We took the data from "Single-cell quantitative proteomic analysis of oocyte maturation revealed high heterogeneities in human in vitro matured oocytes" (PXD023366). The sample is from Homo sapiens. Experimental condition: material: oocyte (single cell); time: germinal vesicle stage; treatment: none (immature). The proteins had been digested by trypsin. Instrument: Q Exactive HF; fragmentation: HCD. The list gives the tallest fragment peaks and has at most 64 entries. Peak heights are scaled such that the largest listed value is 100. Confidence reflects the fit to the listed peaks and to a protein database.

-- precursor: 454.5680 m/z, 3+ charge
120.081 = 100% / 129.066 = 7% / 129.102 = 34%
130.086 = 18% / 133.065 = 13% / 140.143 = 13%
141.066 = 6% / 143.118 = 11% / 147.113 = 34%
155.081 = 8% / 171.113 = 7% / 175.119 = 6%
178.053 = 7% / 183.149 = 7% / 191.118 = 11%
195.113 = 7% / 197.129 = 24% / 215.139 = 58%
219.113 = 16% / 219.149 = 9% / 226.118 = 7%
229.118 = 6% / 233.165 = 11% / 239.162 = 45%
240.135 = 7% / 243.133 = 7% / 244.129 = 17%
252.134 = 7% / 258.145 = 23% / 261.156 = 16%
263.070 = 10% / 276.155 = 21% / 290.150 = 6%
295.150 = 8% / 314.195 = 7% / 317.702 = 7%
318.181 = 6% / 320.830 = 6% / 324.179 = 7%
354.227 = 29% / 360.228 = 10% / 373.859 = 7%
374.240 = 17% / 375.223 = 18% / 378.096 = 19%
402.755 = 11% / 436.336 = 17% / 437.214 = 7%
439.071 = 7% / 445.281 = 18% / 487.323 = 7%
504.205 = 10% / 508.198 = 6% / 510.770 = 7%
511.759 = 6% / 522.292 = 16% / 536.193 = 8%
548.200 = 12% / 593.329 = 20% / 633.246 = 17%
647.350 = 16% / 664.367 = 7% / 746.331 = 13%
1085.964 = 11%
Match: ELPPGVEELLNK and an aluminium ion in place of three protons (+23.958 Da), position not fixed by the fragments (90%)
Protein's organism: Homo sapiens
Peak annotations:
120.081 = 100% <none> / 129.066 = 7% <none> / 129.102 = 34% <y1-H2O>
130.086 = 18% <y1-NH3> / 133.065 = 13% <none> / 140.143 = 13% <none>
141.066 = 6% <none> / 143.118 = 11% <none> / 147.113 = 34% <y1>
155.081 = 8% <none> / 171.113 = 7% <none> / 175.119 = 6% <none>
178.053 = 7% <none> / 183.149 = 7% <none> / 191.118 = 11% <none>
195.113 = 7% <none> / 197.129 = 24% <none> / 215.139 = 58% <a2>
219.113 = 16% <none> / 219.149 = 9% <none> / 226.118 = 7% <none>
229.118 = 6% <none> / 233.165 = 11% <none> / 239.162 = 45% <none>
240.135 = 7% <none> / 243.133 = 7% <b2> / 244.129 = 17% <y2-NH3>
252.134 = 7% <int(PPG)> / 258.145 = 23% <none> / 261.156 = 16% <y2>
263.070 = 10% <none> / 276.155 = 21% <none> / 290.150 = 6% <none>
295.150 = 8% <none> / 314.195 = 7% <none> / 317.702 = 7% <none>
318.181 = 6% <none> / 320.830 = 6% <none> / 324.179 = 7% <none>
354.227 = 29% <none> / 360.228 = 10% <none> / 373.859 = 7% <y10+++>
374.240 = 17% <y3> / 375.223 = 18% <none> / 378.096 = 19% <none>
402.755 = 11% <none> / 436.336 = 17% <none> / 437.214 = 7% <none>
439.071 = 7% <none> / 445.281 = 18% <none> / 487.323 = 7% <y4>
504.205 = 10% <int(PPGVE[Cation:Al])> / 508.198 = 6% <none> / 510.770 = 7% <none>
511.759 = 6% <y9++> / 522.292 = 16% <none> / 536.193 = 8% <int(PGVE[Cation:Al]E)>
548.200 = 12% <none> / 593.329 = 20% <b6> / 633.246 = 17% <int(PPGVE[Cation:Al]E)>
647.350 = 16% <none> / 664.367 = 7% <none> / 746.331 = 13% <b7>
1085.964 = 11% <none>